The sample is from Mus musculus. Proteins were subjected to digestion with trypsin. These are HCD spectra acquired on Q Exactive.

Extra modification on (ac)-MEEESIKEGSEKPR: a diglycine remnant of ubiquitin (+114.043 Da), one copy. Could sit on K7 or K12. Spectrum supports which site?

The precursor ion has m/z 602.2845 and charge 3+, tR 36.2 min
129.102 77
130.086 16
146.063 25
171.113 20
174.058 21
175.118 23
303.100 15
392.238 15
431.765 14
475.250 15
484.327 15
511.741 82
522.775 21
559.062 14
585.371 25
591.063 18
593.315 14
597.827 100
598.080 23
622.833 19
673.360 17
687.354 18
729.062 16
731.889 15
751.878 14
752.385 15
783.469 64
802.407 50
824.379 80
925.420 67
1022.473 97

The residue carrying it is K7: (ac)-MEEESIK(gg)EGSEKPR. K7 fits y6 at 673.360 and y7 at 802.407; the alternative, K12, fails to.

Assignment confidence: almost certain
Peak assignments: y1 +R at 175.12; y6 at 673.36; y7 +E at 802.41; y8 2+ +K(gg) at 522.78; y10 2+ +SI at 622.83; y11 2+ +E at 687.35; y12 2+ +E at 751.88; b1 +(ac)-M at 174.06; b2 +E at 303.10; a1 at 146.06; y12 2+ 13C at 752.39